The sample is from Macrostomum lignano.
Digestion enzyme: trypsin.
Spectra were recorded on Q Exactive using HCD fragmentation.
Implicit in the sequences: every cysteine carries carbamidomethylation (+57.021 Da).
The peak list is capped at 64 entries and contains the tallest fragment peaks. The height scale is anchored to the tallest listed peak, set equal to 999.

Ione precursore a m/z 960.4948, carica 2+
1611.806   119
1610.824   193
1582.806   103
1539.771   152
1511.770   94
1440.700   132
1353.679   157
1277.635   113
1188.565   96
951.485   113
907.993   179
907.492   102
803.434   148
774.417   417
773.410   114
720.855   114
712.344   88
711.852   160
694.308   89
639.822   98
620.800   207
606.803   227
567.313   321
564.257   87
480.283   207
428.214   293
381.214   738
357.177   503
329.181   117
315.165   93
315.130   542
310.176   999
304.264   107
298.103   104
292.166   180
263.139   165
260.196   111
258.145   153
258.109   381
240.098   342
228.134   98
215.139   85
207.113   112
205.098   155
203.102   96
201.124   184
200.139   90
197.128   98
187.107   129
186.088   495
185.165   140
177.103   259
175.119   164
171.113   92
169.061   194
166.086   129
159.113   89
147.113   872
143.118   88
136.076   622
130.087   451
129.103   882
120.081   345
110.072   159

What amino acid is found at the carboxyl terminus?
Lysine, symbol K.

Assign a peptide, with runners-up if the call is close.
{"GQELGNEERNLLSVAYK": 0.99}

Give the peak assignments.
y1-H2O 129.10
y1-NH3 130.09
imm(Y) 136.08
int LG-CO 143.12
y1 147.11
int SV-CO 159.11
b2-NH3 169.06
int LG 171.11
b2 186.09
int SV 187.11
int NL-CO 200.14
int LS 201.12
int NL 228.13
int QE-H2O 240.10
int QE 258.11
int SVA 258.15
y2-H2O 292.17
b3-NH3 298.10
y2 310.18
b3 315.13
y3 381.21
b4 428.21
y4 480.28
b10++ 564.26
y5 567.31
b11++ 620.80
b13-H2O++ 711.85
b13-NH3++ 712.34
b13++ 720.86
y14++ 803.43
prec-H2O++ 951.49
b12 1353.68
b13 1440.70
b14 1539.77
b15 1610.82

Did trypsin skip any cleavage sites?
1, namely after R9.